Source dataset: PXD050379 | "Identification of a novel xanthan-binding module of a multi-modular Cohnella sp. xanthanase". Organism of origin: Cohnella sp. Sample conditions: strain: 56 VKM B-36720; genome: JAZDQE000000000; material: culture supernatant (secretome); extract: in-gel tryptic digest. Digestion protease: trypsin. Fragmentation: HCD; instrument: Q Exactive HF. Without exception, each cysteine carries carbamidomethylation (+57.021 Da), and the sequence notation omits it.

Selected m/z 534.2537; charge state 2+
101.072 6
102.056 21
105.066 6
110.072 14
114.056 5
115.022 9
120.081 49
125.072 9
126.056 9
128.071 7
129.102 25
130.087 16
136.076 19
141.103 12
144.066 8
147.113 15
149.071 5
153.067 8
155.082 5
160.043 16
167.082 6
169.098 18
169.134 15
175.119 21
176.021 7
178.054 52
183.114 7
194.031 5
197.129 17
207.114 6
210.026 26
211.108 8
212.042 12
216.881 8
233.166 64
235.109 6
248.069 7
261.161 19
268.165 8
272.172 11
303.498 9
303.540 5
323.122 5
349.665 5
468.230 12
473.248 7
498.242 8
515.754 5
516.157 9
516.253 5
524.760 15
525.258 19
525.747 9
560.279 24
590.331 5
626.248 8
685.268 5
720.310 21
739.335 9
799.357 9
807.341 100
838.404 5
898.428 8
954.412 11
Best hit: LFSCSSNPR (confidence 0.99)
Elemental formula: C44H70N14O15S; Monoisotopic mass: 1066.4866 Da; Bonds covered: 7 of 8; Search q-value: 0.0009; Precursor neutral mass: 1066.493 Da; Residues the ladder does not order: S6-N7
Peak annotations:
175.119,y1
272.172,y2
473.248,y4
560.279,y5
720.310,y6
807.341,y7
954.412,y8
261.161,b2
233.166,a2
120.081,imm. F